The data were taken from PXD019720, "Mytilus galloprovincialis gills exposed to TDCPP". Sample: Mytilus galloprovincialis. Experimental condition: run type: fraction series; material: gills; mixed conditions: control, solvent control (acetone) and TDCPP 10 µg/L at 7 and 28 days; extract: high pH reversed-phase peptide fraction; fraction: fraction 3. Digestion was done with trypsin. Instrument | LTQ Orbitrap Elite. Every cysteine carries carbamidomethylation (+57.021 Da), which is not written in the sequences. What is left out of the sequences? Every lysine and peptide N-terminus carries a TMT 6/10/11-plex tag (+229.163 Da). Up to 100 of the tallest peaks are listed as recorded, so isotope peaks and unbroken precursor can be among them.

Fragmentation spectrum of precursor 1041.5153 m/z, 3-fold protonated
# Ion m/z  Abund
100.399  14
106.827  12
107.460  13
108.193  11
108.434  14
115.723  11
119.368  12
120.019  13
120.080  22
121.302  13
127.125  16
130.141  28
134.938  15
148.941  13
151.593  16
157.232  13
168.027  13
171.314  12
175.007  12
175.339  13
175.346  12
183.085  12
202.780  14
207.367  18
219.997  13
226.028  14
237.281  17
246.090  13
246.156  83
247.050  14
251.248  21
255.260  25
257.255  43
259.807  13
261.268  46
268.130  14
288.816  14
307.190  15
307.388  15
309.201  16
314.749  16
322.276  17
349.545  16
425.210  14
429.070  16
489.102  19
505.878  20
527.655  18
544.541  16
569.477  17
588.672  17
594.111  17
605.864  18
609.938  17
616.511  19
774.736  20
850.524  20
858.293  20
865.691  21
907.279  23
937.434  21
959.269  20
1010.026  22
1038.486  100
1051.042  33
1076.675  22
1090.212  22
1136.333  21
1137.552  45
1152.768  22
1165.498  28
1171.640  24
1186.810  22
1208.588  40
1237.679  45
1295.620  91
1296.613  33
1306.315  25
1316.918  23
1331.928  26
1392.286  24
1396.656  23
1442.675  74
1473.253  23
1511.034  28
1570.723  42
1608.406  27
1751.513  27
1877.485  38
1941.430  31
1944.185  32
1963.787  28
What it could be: {"SKYTSPDGEEQFSAVTQFEATDAR": 0.90}
Theoretical neutral mass: 3121.5246 Da
Precursor error: -0.2 ppm
Bond coverage: 8 of 23
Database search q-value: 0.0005
Species: Mytilus galloprovincialis
Order not shown by the fragments: S1-D7, G8-Q11, Q17-D22, A23-R24
Annotated peaks:
mz,ion
246.156,y2
937.434,y8
1038.486,y9
1137.552,y10
1208.588,y11
1295.620,y12
1442.675,y13
1237.679,b7
120.080,imm(F)
127.125,tag reporter
130.141,tag reporter
1296.613,y12 isotope